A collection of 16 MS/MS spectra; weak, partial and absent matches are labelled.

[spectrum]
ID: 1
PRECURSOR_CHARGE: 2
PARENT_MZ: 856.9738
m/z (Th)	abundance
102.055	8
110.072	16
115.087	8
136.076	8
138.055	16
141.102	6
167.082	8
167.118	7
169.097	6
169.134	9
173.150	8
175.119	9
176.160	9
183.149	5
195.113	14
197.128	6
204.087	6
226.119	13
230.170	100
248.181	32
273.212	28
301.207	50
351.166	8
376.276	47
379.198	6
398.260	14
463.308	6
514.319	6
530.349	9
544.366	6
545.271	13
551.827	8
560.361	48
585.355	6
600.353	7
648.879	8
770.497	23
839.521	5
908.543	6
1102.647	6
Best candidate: (tmt)-APPPPSS(ph)PLPSK(tmt)
Estimated confidence: highly likely
Other possibilities: (tmt)-APPPPS(ph)SPLPSK(tmt) (less likely)
Localization is not certain.
Modified residues: a TMT 6/10/11-plex tag on the N-terminus, phosphorylation on S7 and a TMT 6/10/11-plex tag on K12
Intensity explained: 54%
Protein match: Ubiquitin-associated protein 2-like (UBAP2L, Q14157)
Organism: Homo sapiens
Order not fixed by the main ion series: P3-S7, P8-L9
Fragment ions for the first candidate: cleaved tag (230.17) | b1 (301.21) | y3 (560.36) | y1 (376.28) | a1 (273.21) | y5 (770.50) | b2 (398.26) | int. PPPS (379.20) | y2 (463.31) | y6-H3PO4 (839.52)

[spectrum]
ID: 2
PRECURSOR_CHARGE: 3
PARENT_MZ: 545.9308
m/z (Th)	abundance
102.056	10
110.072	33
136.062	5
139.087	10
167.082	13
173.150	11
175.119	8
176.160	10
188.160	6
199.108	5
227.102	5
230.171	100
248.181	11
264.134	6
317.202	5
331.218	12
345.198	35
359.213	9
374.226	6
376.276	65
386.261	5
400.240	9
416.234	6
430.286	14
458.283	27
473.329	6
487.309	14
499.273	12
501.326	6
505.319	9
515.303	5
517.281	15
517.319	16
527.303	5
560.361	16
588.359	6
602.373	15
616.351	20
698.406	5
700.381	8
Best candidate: no peptide assigned

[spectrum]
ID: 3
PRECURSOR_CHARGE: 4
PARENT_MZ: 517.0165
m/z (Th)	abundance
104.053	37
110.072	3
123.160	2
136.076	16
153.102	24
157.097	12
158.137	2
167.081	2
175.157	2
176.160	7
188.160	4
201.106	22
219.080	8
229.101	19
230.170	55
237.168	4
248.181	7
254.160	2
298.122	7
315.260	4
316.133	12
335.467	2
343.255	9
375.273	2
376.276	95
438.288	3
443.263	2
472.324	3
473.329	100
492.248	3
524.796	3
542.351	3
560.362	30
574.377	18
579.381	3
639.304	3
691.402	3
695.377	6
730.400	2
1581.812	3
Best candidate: (tmt)-K(tmt)GS(ph)GDYMPMSPK(tmt)
Estimated confidence: almost certain
Other possibilities: none found
Modified residues: a TMT 6/10/11-plex tag on the N-terminus, a TMT 6/10/11-plex tag on K1, phosphorylation on S3 and a TMT 6/10/11-plex tag on K12
Intensity explained: 78%
Protein match: Insulin receptor substrate 1 (IRS1, P35568)
Organism: Homo sapiens
Order not fixed by the main ion series: K1-D5, Y6-M7
Fragment ions: y2 (473.33) | y1 (376.28) | cleaved tag (230.17) | immonium M (104.05) | y3 (560.36) | int. MP-CO (201.11) | int. MP (229.10) | immonium Y (136.08) | int. PMS (316.13) | int. MS (219.08) | int. PMS-H2O (298.12) | y2++ (237.17) | b7++ (639.30) | y3-H2O (542.35) | b6-H3PO4++ (524.80) | b5++ (492.25) | y4 (691.40) | b5-H3PO4++ (443.26)

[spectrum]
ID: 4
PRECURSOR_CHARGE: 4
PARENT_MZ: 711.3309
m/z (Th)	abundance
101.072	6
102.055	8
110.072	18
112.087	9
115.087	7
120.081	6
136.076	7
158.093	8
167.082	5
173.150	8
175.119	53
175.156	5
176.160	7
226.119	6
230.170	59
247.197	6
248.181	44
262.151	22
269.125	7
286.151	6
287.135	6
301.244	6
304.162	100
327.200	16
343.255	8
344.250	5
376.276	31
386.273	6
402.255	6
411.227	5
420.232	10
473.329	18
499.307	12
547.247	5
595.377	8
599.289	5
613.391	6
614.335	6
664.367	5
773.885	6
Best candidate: unassigned

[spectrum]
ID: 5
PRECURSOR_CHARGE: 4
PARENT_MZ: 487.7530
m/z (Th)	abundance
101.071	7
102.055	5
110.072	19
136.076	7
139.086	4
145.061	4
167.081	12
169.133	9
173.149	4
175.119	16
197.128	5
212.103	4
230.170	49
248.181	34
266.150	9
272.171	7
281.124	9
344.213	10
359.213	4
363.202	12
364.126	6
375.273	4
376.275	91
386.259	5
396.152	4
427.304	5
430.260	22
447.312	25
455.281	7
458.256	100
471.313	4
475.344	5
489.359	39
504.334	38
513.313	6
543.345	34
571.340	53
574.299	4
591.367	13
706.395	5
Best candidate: (tmt)-GGNLPPVS(ph)PNDSGAK(tmt)
Estimated confidence: almost certain
Other possibilities: none found
Modified residues: a TMT 6/10/11-plex tag on the N-terminus, phosphorylation on S8 and a TMT 6/10/11-plex tag on K15
Intensity explained: 67%
Protein match: Protein TASOR (TASOR, Q9UK61)
Organism: Homo sapiens
Order not fixed by the main ion series: G1-G2, P5-N10
Fragment ions: b3 (458.26) | y1 (376.28) | b4 (571.34) | cleaved tag (230.17) | y3 (504.33) | a4 (543.35) | y2 (447.31) | a3 (430.26) | y4 (591.37) | b2 (344.21) | int. PV-CO (169.13) | int. PVS(ph) (364.13) | int. PV (197.13) | y5 (706.40) | int. PN (212.10) | int. SG (145.06)

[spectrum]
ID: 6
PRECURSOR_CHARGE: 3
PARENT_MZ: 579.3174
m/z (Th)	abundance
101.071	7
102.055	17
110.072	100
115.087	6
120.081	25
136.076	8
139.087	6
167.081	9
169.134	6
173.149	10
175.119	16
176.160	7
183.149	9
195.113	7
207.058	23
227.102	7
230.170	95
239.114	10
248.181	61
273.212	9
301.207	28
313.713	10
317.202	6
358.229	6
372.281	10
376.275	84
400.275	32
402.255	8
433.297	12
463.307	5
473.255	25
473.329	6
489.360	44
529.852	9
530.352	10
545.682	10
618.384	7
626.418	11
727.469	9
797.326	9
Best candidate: (tmt)-SSS(ph)PELVTHLK(tmt)
Estimated confidence: more likely than not
Other possibilities: (tmt)-SS(ph)SPELVTHLK(tmt) (less likely)
Localization is not certain.
Protein match: Rho GTPase-activating protein 1 (ARHGAP1, Q07960)
Organism: Homo sapiens
Fragment ions for the first candidate: immonium H (110.07) | cleaved tag (230.17) | y1 (376.28) | y2 (489.36) | b3-H3PO4 (473.26) | immonium E (102.06) | y3 (626.42) | y3++ (313.71) | b5 (797.33) | y4 (727.47) | b1 (317.20)

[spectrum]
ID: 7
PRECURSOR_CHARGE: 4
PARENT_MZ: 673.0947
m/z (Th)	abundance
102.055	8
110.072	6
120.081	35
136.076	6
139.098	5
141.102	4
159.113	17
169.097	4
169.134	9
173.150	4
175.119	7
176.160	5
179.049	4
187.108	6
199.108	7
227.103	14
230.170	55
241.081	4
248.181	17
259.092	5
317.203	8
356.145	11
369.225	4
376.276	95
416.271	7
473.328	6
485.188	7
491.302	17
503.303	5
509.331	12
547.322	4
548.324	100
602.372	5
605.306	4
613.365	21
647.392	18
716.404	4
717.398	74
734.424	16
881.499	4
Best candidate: no confident match

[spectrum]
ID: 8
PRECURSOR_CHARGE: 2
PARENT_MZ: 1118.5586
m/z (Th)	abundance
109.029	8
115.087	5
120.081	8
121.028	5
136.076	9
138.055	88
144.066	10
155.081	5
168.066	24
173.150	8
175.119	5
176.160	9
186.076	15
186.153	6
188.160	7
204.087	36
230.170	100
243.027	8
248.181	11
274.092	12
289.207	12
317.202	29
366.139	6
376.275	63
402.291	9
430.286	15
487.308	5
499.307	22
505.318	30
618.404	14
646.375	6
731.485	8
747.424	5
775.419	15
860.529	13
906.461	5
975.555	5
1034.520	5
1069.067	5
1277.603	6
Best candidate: not identified

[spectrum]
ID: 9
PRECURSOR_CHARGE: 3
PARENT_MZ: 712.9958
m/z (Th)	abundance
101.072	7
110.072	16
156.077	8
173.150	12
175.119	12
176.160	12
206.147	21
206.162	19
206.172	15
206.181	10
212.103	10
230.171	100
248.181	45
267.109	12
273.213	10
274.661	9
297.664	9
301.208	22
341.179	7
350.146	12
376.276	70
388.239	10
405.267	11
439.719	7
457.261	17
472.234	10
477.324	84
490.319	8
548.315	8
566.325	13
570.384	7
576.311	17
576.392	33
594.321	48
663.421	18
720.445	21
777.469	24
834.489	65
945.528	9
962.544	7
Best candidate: unknown

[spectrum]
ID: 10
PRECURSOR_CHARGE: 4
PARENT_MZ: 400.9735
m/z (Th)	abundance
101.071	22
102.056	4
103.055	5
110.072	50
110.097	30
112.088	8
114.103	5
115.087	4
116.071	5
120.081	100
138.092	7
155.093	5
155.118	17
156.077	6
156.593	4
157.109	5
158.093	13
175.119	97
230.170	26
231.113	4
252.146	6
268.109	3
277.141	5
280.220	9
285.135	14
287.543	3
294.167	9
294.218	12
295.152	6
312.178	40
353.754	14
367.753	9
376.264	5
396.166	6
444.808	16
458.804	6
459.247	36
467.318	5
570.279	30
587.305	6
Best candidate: (tmt)-K(tmt)FS(ph)LQFHR
Estimated confidence: almost certain
Other possibilities: none found
Modified residues: a TMT 6/10/11-plex tag on the N-terminus, a TMT 6/10/11-plex tag on K1 and phosphorylation on S3
Intensity explained: 75%
Protein match: Mitogen-activated protein kinase kinase kinase 1 (MAP3K1, Q13233)
Organism: Homo sapiens
Order not fixed by the main ion series: S3-L4
Fragment ions: immonium F (120.08) | y1 (175.12) | immonium H (110.07) | y2 (312.18) | y3 (459.25) | y4-NH3 (570.28) | cleaved tag (230.17) | immonium Q (101.07) | int. FH (285.14) | y1-NH3 (158.09) | b1++ (294.22) | y2-H2O (294.17) | b2++ (367.75) | immonium R-NH3 (112.09) | b4-H3PO4++ (458.80) | y2-NH3 (295.15) | y4 (587.31) | y1-H2O (157.11) | y2++ (156.59)

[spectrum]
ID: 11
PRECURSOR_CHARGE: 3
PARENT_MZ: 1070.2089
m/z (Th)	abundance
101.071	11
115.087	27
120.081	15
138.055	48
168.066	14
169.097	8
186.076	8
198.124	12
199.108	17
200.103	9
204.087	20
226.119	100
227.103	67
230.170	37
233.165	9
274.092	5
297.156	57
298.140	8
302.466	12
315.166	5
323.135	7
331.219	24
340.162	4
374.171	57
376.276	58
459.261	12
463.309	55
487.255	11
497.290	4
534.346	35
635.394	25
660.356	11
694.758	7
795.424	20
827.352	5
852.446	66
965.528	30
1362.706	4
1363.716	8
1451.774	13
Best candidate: no confident match

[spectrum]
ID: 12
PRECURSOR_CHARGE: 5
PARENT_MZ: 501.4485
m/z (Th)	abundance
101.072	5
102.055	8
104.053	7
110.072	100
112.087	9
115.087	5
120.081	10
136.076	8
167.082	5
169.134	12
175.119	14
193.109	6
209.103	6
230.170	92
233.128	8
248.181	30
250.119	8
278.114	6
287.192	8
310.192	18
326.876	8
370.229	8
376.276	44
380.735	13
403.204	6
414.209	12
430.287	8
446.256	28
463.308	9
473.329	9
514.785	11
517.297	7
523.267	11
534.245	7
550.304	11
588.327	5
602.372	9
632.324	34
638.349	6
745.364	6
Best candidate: unassigned

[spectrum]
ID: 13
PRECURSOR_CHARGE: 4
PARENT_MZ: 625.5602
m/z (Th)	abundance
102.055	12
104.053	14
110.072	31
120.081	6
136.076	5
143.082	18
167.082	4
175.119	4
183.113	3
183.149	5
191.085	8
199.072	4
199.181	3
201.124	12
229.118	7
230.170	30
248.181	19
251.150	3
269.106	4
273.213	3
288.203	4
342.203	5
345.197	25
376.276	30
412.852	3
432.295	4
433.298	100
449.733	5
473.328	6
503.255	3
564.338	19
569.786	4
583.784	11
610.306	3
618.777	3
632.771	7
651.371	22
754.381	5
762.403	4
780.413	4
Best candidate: (tmt)-DVRNS(ph)DMHLLDLESMGK(tmt) via the M+1 peak
Estimated confidence: almost certain
Other possibilities: none found
Modified residues: a TMT 6/10/11-plex tag on the N-terminus, phosphorylation on S5 and a TMT 6/10/11-plex tag on K17
Intensity explained: 76%
Protein match: Rab GTPase-activating protein 1 (RABGAP1, Q9Y3P9)
Organism: Homo sapiens
Order not fixed by the main ion series: V2-H8, L9-L12
Fragment ions: y2 (433.30) | immonium H (110.07) | cleaved tag (230.17) | y1 (376.28) | b1 (345.20) | y4 (651.37) | y3 (564.34) | immonium M (104.05) | immonium E (102.06) | int. LD-CO (201.12) | b8-H3PO4++ (583.78) | b8++ (632.77) | int. LD (229.12) | b11-H3PO4++ (754.38) | b6-H3PO4++ (449.73) | int. LLD (342.20) | int. MH (269.11) | y5 (780.41) | y5-H2O (762.40) | int. HL (251.15)

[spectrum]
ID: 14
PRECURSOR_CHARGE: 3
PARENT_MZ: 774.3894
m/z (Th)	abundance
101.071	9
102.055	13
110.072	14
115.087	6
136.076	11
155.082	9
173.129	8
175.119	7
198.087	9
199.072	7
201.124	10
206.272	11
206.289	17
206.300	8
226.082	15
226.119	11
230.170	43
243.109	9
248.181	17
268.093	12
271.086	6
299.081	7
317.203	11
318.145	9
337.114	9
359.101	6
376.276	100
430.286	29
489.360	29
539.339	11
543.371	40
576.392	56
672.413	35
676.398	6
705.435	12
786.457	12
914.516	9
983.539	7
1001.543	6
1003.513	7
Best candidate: unknown

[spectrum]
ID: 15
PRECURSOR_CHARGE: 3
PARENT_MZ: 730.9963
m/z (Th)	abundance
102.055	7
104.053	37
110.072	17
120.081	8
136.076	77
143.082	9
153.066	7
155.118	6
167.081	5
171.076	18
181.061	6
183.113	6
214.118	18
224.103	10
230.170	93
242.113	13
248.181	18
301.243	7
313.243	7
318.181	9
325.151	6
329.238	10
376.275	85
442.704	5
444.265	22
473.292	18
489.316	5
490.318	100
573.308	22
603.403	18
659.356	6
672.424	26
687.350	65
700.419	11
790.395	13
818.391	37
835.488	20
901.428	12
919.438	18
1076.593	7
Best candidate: (tmt)-VDENMTAS(ph)TYS(ph)LNK(tmt)
Estimated confidence: more likely than not
Other possibilities: (tmt)-VDENMTAST(ph)YS(ph)LNK(tmt) (less likely)
Localization is not certain.
Protein match: Protein TANC2 (TANC2, Q9HCD6)
Organism: Homo sapiens
Fragment ions for the first candidate: y2 (490.32) | cleaved tag (230.17) | y1 (376.28) | immonium Y (136.08) | b4 (687.35) | b5 (818.39) | immonium M (104.05) | y4-H3PO4 (672.42) | b2 (444.27) | b3 (573.31) | y5-H3PO4 (835.49) | y2-NH3 (473.29) | y3 (603.40) | b6 (919.44) | a5 (790.40) | b6-H2O (901.43) | b1 (329.24) | immonium E (102.06) | a1 (301.24) | a4 (659.36)

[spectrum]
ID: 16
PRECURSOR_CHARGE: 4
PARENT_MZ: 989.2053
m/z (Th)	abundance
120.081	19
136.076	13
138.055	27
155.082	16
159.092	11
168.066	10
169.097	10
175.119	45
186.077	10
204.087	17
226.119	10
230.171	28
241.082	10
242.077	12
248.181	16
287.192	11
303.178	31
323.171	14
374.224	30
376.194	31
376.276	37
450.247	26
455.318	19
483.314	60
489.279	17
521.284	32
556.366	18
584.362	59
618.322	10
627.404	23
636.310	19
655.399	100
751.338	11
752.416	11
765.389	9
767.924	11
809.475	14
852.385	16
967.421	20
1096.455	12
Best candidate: unknown

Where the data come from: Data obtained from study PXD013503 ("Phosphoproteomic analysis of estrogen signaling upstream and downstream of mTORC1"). The sample is from Homo sapiens. Instrument of acquisition: Q Exactive.